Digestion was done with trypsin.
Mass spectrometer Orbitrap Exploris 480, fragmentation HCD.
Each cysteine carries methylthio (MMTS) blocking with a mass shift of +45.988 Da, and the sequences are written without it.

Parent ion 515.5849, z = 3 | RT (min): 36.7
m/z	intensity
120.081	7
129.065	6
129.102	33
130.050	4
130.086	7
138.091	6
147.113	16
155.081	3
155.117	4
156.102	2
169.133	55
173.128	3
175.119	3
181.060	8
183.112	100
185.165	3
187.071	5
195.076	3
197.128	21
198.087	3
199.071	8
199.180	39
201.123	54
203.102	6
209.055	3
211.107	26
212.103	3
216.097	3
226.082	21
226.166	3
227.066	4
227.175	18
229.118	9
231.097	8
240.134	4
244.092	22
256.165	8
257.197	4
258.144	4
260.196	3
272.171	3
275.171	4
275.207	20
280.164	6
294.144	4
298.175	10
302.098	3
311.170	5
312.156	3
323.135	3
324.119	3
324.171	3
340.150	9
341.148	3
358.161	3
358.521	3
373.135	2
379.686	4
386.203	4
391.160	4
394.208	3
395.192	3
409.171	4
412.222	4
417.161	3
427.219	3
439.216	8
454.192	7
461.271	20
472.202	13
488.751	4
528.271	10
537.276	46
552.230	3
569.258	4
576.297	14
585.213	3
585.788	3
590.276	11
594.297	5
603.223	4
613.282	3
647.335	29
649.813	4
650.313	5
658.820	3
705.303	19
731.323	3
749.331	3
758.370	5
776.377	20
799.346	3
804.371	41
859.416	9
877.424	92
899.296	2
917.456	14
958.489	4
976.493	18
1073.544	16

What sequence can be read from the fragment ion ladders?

Precursor m/z = 515.5849, charge = 3+, neutral mass = 1543.733 Da.

y ladder, read from the C-terminal end, beginning with water plus a proton (19.018):
y1 147.113: +128.095 = K
y2 275.207: +128.094 = K
y ion 461.271: +186.064 = a gap that could be W, or A + D, or E + G
y ion 576.297: +115.026 = D
y ion 647.335: +71.038 = A
y ion 776.377: +129.042 = E
y ion 877.424: +101.047 = T
y ion 976.493: +99.069 = V
y ion 1073.544: +97.051 = P
Last y ion to whole peptide (MH+): 471.20 = an unassigned stretch

b ions in order from the N-terminus, measured from a proton (1.007):
b2 229.118: +228.111 = a gap that could be D + L/I, or E + V, or M + P
b3 358.161: +129.043 = E
b4 472.202: +114.041 = N
b5 569.258: +97.056 = P

So far the sequence reads [gap 228.111]ENPVTEAD[gap 186.064]KK, with masses in place of the unread parts.

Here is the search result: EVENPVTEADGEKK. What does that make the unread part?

228.111 Da is EV, whose residues add up to 228.111.
186.064 Da is GE, whose residues add up to 186.064.
Peptide mass: 1543.737 Da (calculated).

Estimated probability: 99%
Ions assigned:
147.11 y1
275.21 y2
461.27 y4
576.30 y5
647.34 y6
324.17 y6²⁺
776.38 y7
877.42 y8
439.22 y8²⁺
976.49 y9
488.75 y9²⁺
1073.54 y10
537.28 y10²⁺
594.30 y11²⁺
658.82 y12²⁺
229.12 b2
358.16 b3
472.20 b4
569.26 b5
129.10 y1-H2O
130.09 y1-NH3
257.20 y2-H2O
758.37 y7-H2O
379.69 y7-H2O²⁺
859.42 y8-H2O
958.49 y9-H2O
528.27 y10-H2O²⁺
585.79 y11-NH3²⁺
649.81 y12-H2O²⁺
211.11 b2-H2O
340.15 b3-H2O
454.19 b4-H2O
552.23 b5-NH3
650.31 b6-H2O
201.12 a2
169.13 internal-PV-CO
187.07 internal-AD
197.13 internal-PV
203.10 internal-TE-CO
212.10 internal-NP
216.10 internal-EN-CO
226.08 internal-EN-H2O
231.10 internal-TE
240.13 internal-EK-H2O
244.09 internal-EN
258.14 internal-EK
280.16 internal-PVT-H2O
298.18 internal-PVT
302.10 internal-DGE
311.17 internal-NPV
323.14 internal-ENP-H2O
341.15 internal-ENP
373.14 internal-EADG
417.16 internal-TEAD
427.22 internal-PVTE
613.28 internal-PVTEAD